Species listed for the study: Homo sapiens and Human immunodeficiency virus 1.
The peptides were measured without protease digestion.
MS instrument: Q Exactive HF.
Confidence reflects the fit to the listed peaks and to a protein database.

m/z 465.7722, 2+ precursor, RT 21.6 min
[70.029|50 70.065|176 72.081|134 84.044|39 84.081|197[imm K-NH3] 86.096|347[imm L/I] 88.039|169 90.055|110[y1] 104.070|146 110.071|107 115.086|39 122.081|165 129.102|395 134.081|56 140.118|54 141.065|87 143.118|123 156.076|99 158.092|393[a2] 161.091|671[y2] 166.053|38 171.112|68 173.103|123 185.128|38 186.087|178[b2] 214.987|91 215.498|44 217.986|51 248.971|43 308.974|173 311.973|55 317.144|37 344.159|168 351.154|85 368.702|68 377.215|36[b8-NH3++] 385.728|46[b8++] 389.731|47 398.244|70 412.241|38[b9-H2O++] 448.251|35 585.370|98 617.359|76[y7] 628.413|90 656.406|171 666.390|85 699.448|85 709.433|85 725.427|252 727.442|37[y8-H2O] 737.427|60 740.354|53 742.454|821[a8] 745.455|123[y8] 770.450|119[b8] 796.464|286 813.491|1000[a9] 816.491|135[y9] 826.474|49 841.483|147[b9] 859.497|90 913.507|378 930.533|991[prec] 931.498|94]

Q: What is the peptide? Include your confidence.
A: {"NAKKGTGIAA": "99%"}

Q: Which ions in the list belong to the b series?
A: b2, b8 and b9.